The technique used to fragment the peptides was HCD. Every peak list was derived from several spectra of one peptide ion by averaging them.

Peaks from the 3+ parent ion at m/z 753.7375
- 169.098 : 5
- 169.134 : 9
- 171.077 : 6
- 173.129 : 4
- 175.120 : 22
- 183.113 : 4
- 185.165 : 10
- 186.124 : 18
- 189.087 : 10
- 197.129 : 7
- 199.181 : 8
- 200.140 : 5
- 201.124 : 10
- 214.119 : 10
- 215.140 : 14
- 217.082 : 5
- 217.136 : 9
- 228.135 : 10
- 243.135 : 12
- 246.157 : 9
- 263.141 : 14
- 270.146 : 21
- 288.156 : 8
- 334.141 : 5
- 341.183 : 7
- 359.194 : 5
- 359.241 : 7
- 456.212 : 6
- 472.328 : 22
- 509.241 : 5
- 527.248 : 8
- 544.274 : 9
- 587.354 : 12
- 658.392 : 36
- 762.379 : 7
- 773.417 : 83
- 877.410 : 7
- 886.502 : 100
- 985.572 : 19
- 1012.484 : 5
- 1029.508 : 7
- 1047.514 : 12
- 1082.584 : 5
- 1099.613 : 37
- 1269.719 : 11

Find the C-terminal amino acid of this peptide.
Arginine, symbol R.

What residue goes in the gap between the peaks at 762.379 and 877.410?
A gap of 115.031 fits aspartate (D), residue mass 115.027.

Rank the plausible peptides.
{"STVANAFADLGINVIDADIIAR": 0.99}

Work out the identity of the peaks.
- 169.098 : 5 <?>
- 169.134 : 9 <?>
- 171.077 : 6 <b2-H2O>
- 173.129 : 4 <internal-TV-CO>
- 175.120 : 22 <y1>
- 183.113 : 4 <internal-TV-H2O>
- 185.165 : 10 <?>
- 186.124 : 18 <internal-NV-CO>
- 189.087 : 10 <b2>
- 197.129 : 7 <?>
- 199.181 : 8 <?>
- 200.140 : 5 <internal-IN-CO>
- 201.124 : 10 <internal-TV>
- 214.119 : 10 <internal-NV>
- 215.140 : 14 <?>
- 217.082 : 5 <?>
- 217.136 : 9 <?>
- 228.135 : 10 <internal-IN>
- 243.135 : 12 <?>
- 246.157 : 9 <y2>
- 263.141 : 14 <?>
- 270.146 : 21 <b3-H2O>
- 288.156 : 8 <b3>
- 334.141 : 5 <internal-FAD>
- 341.183 : 7 <b4-H2O>
- 359.194 : 5 <b4>
- 359.241 : 7 <y3>
- 456.212 : 6 <b5-NH3>
- 472.328 : 22 <y4>
- 509.241 : 5 <?>
- 527.248 : 8 <b6-NH3>
- 544.274 : 9 <b6>
- 587.354 : 12 <y5>
- 658.392 : 36 <y6>
- 762.379 : 7 <b8>
- 773.417 : 83 <y7>
- 877.410 : 7 <b9>
- 886.502 : 100 <y8>
- 985.572 : 19 <y9>
- 1012.484 : 5 <?>
- 1029.508 : 7 <b11-H2O>
- 1047.514 : 12 <b11>
- 1082.584 : 5 <y10-NH3>
- 1099.613 : 37 <y10>
- 1269.719 : 11 <y12>

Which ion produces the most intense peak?
The peak at m/z 886.502 is y8: the last 8 residues (IDADIIAR), charge 1+.

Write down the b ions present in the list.
b2, b3, b4, b6, b8, b9 and b11.